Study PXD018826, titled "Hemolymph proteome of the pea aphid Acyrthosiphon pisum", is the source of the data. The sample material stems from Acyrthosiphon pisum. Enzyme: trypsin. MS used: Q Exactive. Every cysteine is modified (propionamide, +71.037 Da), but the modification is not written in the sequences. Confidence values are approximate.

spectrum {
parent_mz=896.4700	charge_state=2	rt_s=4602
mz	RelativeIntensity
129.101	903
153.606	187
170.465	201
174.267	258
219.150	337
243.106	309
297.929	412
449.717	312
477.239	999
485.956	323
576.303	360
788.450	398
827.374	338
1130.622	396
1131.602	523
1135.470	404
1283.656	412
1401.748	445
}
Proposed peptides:
1. M(ox)DKSAINDIVLVGGSTR - 0.90
Modifications: oxidation on M1 | Molecular formula: C74H130N22O27S | Calculated monoisotopic mass: 1790.9196 Da | Error: +3.2 ppm | Cleavages seen: 5 of 16 | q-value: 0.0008 | Observed mass: 1790.925 Da | Residues whose order the peaks leave open: M1-K3, S4-I6, N7-I9, V10-L11, G13-R17
Ions assigned:
477.24	y5+
576.30	y6+
788.45	y8+
827.37	b8-CH4SO+
1130.62	y11+
1401.75	y14+